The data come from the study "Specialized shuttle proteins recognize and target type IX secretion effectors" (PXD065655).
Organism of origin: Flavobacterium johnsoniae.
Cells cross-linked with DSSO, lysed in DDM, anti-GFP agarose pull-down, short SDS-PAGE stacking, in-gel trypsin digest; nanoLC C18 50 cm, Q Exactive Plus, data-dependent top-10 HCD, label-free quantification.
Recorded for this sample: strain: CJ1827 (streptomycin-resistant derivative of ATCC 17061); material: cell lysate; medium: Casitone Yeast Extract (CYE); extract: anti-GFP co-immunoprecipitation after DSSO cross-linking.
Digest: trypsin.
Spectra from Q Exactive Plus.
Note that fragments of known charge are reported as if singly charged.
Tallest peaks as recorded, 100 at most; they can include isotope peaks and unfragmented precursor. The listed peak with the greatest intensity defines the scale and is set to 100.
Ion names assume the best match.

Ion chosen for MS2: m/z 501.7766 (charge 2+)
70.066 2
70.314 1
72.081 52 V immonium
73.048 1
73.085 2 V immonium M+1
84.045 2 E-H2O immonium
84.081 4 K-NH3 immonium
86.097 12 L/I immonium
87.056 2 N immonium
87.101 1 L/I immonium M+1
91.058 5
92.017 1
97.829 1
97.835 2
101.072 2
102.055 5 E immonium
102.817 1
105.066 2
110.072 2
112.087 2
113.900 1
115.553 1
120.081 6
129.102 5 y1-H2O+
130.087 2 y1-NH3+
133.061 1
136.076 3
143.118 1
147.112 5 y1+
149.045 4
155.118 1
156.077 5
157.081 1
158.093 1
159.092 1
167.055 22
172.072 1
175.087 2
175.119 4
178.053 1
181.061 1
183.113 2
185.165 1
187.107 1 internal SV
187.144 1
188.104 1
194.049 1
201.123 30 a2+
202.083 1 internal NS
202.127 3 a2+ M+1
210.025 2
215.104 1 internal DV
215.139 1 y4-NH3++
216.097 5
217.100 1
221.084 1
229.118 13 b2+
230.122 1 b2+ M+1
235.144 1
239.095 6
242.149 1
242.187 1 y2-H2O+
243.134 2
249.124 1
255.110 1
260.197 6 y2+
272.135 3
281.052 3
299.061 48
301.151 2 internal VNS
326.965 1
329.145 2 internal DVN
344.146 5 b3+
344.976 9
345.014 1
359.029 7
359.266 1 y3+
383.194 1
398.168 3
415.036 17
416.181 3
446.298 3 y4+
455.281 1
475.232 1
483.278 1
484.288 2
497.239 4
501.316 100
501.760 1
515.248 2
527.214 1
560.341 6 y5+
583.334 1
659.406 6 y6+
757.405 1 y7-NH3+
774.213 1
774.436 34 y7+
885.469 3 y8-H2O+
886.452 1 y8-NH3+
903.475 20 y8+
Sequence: VEDVNSVLK
How sure: 99%
PTMs: none
Molecular formula: C43H75N11O16
Theoretical neutral mass: 1001.5393 Da
Precursor error: -0.7 ppm
Explained intensity: 43%
Cleavages seen: 8 of 8
Protein match: Peptidase family M16 domain protein (Fjoh_2253, A5FHP1)
Order taken from the database: none